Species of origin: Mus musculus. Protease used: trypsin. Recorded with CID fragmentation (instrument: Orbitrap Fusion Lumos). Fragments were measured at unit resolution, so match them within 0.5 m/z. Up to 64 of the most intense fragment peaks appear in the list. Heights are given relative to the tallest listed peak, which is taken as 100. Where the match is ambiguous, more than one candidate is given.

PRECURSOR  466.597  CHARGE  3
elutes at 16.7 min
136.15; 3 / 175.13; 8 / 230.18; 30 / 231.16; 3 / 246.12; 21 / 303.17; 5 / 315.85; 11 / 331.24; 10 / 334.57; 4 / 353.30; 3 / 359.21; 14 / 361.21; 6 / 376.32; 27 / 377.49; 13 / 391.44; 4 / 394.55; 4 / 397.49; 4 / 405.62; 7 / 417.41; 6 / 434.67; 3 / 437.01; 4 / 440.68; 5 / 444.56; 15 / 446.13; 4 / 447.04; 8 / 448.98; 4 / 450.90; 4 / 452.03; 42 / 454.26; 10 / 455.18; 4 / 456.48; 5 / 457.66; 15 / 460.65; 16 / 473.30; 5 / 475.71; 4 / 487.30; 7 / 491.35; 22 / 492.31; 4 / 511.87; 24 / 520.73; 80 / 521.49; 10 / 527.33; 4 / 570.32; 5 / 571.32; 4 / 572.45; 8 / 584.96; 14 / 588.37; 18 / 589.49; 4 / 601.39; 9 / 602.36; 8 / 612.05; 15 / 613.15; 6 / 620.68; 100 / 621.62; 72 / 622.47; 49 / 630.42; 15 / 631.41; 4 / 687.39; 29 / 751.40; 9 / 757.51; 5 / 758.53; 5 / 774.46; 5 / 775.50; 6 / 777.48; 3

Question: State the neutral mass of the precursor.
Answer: From (m/z − 1.00728) × 3 we get 1396.769 Da.

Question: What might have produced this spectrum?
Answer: [TMT6plex]-EQTYRDK[TMT6plex] [near certain, 99%]

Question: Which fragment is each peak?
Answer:
  376.32 y1 +K[TMT6plex]
  491.35 y2 +D
  246.12 y2^2
  456.48 y5^2 +TYR
  520.73 y6^2 +Q
  359.21 b1 +[TMT6plex]-E
  487.30 b2 +Q
  588.37 b3 +T
  751.40 b4 +Y
  454.26 b5^2 +R
  473.30 y2-18
  630.42 y3-17
  570.32 b3-18
  331.24 a1
  460.65 prec-18^3
  136.15 immonium Y
  492.31 y2 M+1
  589.49 b3 M+1
  631.41 y3-17 M+1

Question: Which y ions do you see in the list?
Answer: y1, y2, y5 and y6.

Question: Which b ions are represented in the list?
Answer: b1, b2, b3, b4 and b5.

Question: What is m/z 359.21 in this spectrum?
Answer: Identity of m/z 359.21: b1 - the first residue (E), charge 1+.